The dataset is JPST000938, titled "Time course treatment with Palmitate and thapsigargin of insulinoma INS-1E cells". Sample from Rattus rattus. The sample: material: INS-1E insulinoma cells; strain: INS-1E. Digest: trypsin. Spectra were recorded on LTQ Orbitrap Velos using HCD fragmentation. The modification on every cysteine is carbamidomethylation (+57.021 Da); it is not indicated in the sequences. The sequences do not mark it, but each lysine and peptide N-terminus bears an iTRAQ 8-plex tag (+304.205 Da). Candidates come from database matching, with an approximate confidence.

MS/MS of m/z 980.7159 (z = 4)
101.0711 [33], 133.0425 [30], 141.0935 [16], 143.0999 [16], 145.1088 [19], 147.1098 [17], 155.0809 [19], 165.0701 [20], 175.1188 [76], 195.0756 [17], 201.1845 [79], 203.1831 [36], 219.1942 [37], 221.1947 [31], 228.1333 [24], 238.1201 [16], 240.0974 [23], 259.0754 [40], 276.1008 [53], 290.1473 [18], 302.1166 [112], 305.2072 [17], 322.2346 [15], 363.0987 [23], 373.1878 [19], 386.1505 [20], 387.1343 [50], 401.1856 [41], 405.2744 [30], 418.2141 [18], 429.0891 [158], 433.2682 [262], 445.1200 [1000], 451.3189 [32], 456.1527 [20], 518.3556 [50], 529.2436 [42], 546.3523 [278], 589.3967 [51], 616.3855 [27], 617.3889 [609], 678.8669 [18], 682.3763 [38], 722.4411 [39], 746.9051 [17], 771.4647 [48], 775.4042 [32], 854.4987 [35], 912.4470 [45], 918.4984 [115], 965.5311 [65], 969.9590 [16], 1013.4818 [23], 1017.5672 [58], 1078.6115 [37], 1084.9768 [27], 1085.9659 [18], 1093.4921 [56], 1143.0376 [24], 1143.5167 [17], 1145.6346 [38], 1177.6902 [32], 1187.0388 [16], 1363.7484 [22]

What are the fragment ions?
175.1188 = y1; 290.1473 = y2; 722.4411 = y3; 965.5311 = y5; 1078.6115 = y6; 1177.6902 = y7; 1363.7484 = y9; 682.3763 = y9^2+; 746.9051 = y10^2+; 775.4042 = y11^2+; 912.4470 = y13^2+; 969.9590 = y14^2+; 1013.4818 = y15^2+; 1093.4921 = y16^2+; 1143.0376 = y17^2+; 433.2682 = b1; 546.3523 = b2; 617.3889 = b3; 771.4647 = b5; 918.4984 = b6; 1017.5672 = b7; 1145.6346 = b8; 1084.9768 = y16-NH3^2+; 854.4987 = b6-CH4SO; 405.2744 = a1; 518.3556 = a2; 589.3967 = a3; 155.0809 = internal PG; 228.1333 = internal VQ; 276.1008 = internal QM[Oxidation]; 302.1166 = internal PGM[Oxidation]; 363.0987 = internal CSD; 401.1856 = internal PGM[Oxidation]V; 529.2436 = internal PGM[Oxidation]VQ; 101.0711 = imm. Q; 133.0425 = imm. C(cam); 305.2072 = whole tag

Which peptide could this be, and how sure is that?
{"QLAPGM[Oxidation]VQQM[Oxidation]QSVCSDCNGEGEVINEKDR": 0.99}

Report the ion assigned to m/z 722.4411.
The signal at m/z 722.4411 corresponds to y3, namely the last 3 residues (KDR), charge 1+.

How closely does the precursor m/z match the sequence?
By calculation the m/z is 980.7180, which means an error of -2.2 ppm.